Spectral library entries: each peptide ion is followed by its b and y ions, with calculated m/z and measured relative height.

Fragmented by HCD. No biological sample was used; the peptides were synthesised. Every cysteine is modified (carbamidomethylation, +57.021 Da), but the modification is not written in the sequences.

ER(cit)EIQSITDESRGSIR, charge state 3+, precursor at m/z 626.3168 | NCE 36
175.119 = 150 y1 / 287.135 = 40 b2 / 288.203 = 10 y2 / 338.198 = 120 y6^2+ / 402.720 = 320 y7^2+ / 416.178 = 40 b3 /
432.257 = 50 y4 / 460.233 = 60 y8^2+ / 510.757 = 290 y9^2+ / 567.299 = 210 y10^2+ / 610.815 = 1000 y11^2+ / 657.320 = 80 b5 /
674.844 = 780 y12^2+ / 731.386 = 480 y13^2+ / 795.908 = 560 y14^2+ / 804.432 = 30 y7 / 1020.507 = 10 y9 / 1220.623 = 10 y11

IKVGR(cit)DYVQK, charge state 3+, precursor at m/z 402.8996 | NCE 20
147.113 = 120 y1 / 187.624 = 20 y3^2+ / 242.186 = 140 b2 / 269.155 = 80 y4^2+ / 275.171 = 100 y2 / 326.669 = 80 y5^2+ /
335.698 = 40 b6^2+ / 341.255 = 30 b3 / 374.240 = 310 y3 / 537.303 = 200 y4 / 547.304 = 1000 y9^2+ / 652.330 = 280 y5 /
670.388 = 50 b6 / 833.452 = 30 b7 / 866.437 = 40 y7 / 932.520 = 10 b8

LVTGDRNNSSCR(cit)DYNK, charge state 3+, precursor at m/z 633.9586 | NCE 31
147.113 = 30 y1 / 213.160 = 300 b2 / 261.156 = 70 y2 / 314.207 = 20 b3 / 424.219 = 110 y3 / 539.246 = 150 y4 /
696.331 = 20 y5 / 707.810 = 40 y11^2+ / 765.323 = 10 y12^2+ / 793.834 = 120 y13^2+ / 844.358 = 1000 y14^2+ / 856.362 = 30 y6 /
893.892 = 130 y15^2+ / 943.394 = 30 y7

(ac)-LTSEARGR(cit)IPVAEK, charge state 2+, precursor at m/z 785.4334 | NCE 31
147.113 = 300 y1 / 257.150 = 20 b2 / 276.155 = 230 y2 / 347.193 = 630 y3 / 514.280 = 30 b9^2+ / 543.314 = 1000 y5 /
549.325 = 40 y10^2+ / 656.398 = 170 y6 / 700.362 = 110 b6 / 707.886 = 40 y13^2+ / 914.469 = 170 b8 / 1027.553 = 900 b9 /
1223.674 = 230 b11 / 1294.711 = 200 b12 / 1423.754 = 140 b13

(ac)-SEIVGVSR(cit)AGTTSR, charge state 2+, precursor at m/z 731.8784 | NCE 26
130.050 = 50 b1 / 175.119 = 20 y1 / 259.092 = 170 b2 / 262.151 = 70 y2 / 363.199 = 80 y3 / 372.177 = 940 b3 /
464.246 = 90 y4 / 471.245 = 450 b4 / 521.268 = 260 y5 / 528.266 = 640 b5 / 546.294 = 140 y11^2+ / 592.305 = 320 y6 /
602.836 = 60 y12^2+ / 627.335 = 270 b6 / 714.367 = 140 b7 / 749.390 = 170 y7 / 836.422 = 760 y8 / 935.490 = 160 y9 /
942.489 = 20 b9 / 992.512 = 1000 y10 / 1091.580 = 350 y11

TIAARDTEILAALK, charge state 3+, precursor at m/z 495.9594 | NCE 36
147.113 = 530 y1 / 215.139 = 290 b2 / 260.197 = 430 y2 / 331.234 = 230 y3 / 365.198 = 50 b7^2+ / 402.271 = 250 y4 /
515.355 = 150 y5 / 600.851 = 100 y11^2+ / 628.341 = 20 b6 / 628.439 = 50 y6 / 636.370 = 1000 y12^2+ / 692.912 = 60 y13^2+ /
729.389 = 60 b7 / 858.432 = 130 b8 / 971.516 = 40 b9 / 973.556 = 30 y9

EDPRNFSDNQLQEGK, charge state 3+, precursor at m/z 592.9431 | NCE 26
147.113 = 60 y1 / 204.134 = 310 y2 / 231.121 = 10 y4^2+ / 245.077 = 210 b2 / 287.663 = 70 y5^2+ / 333.177 = 310 y3 /
351.693 = 40 y6^2+ / 380.175 = 40 b6^2+ / 408.714 = 80 y7^2+ / 423.691 = 50 b7^2+ / 461.235 = 560 y4 / 466.228 = 50 y8^2+ /
481.204 = 40 b8^2+ / 509.744 = 20 y9^2+ / 538.226 = 120 b9^2+ / 574.320 = 880 y5 / 602.255 = 210 b10^2+ / 612.274 = 30 b5 /
658.797 = 50 b11^2+ / 702.378 = 210 y6 / 718.350 = 70 y12^2+ / 722.826 = 20 b12^2+ / 759.342 = 80 b6 / 766.876 = 1000 y13^2+ /
787.348 = 10 b13^2+ / 816.421 = 220 y7 / 824.390 = 50 y14^2+ / 846.374 = 50 b7 / 931.448 = 210 y8 / 961.401 = 90 b8 /
1018.480 = 90 y9 / 1075.444 = 40 b9 / 1203.503 = 40 b10

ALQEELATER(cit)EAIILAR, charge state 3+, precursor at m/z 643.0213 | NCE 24
175.119 = 60 y1 / 185.128 = 240 b2 / 236.666 = 20 y4^2+ / 246.156 = 260 y2 / 313.187 = 170 b3 / 328.726 = 30 y6^2+ /
359.240 = 510 y3 / 442.230 = 30 b4 / 471.790 = 110 y8^2+ / 472.324 = 1000 y4 / 536.311 = 40 y9^2+ / 571.272 = 270 b5 /
585.408 = 830 y5 / 586.835 = 180 y10^2+ / 622.354 = 100 y11^2+ / 636.309 = 110 b11^2+ / 656.445 = 620 y6 / 671.828 = 50 b12^2+ /
678.896 = 60 y12^2+ / 684.356 = 330 b6 / 755.393 = 330 b7 / 785.488 = 650 y7 / 856.441 = 130 b8 / 871.968 = 40 y15^2+ /
942.573 = 100 y8 / 985.484 = 50 b9 / 1271.611 = 40 b11

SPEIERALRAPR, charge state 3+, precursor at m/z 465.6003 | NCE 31
175.119 = 171 y1 / 185.092 = 457 b2 / 272.172 = 57 y2 / 306.701 = 29 y5^2+ / 314.135 = 343 b3 / 342.219 = 257 y6^2+ /
343.209 = 229 y3 / 420.270 = 1000 y7^2+ / 427.219 = 57 b4 / 484.791 = 171 y8^2+ / 526.796 = 229 b9^2+ / 541.333 = 429 y9^2+ /
556.261 = 143 b5 / 605.854 = 714 y10^2+ / 610.841 = 114 b11^2+ / 654.381 = 286 y11^2+

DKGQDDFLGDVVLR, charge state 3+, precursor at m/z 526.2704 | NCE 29
175.119 = 30 y1 / 243.674 = 30 y4^2+ / 288.203 = 120 y2 / 330.135 = 20 b6^2+ / 387.271 = 190 y3 / 486.340 = 150 y4 /
544.236 = 40 b5 / 601.367 = 170 y5 / 658.388 = 1000 y6 / 659.263 = 220 b6 / 771.472 = 110 y7 / 806.332 = 470 b7 /
1091.464 = 40 b10

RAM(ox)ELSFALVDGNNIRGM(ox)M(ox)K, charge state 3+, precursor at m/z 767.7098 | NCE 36
147.113 = 90 y1 / 294.148 = 50 y2 / 309.157 = 50 b5^2+ / 352.673 = 80 b6^2+ / 375.181 = 10 b3 / 426.208 = 50 b7^2+ /
441.220 = 10 y7^2+ / 461.726 = 180 b8^2+ / 498.205 = 10 y4 / 504.223 = 110 b4 / 518.268 = 30 b9^2+ / 526.752 = 140 y9^2+ /
584.266 = 40 y10^2+ / 617.308 = 120 b5 / 633.800 = 20 y11^2+ / 654.306 = 30 y5 / 690.342 = 30 y12^2+ / 704.340 = 380 b6 /
767.390 = 30 y6 / 824.412 = 40 b15^2+ / 851.408 = 500 b7 / 881.433 = 40 y7 / 902.462 = 30 b16^2+ / 922.445 = 1000 b8 /
995.476 = 30 y8 / 1035.529 = 510 b9 / 1052.498 = 90 y9 / 1134.598 = 50 b10 / 1167.525 = 140 y10 / 1249.625 = 90 b11 /
1266.593 = 60 y11

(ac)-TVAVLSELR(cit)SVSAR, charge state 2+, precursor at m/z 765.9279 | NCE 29
175.119 = 50 y1 / 243.134 = 190 b2 / 314.171 = 1000 b3 / 333.188 = 280 y3 / 413.239 = 810 b4 / 432.257 = 60 y4 /
519.289 = 280 y5 / 526.324 = 330 b5 / 676.374 = 90 y6 / 789.458 = 180 y7 / 918.500 = 170 y8 / 1005.532 = 600 y9 /
1118.616 = 530 y10 / 1217.685 = 100 y11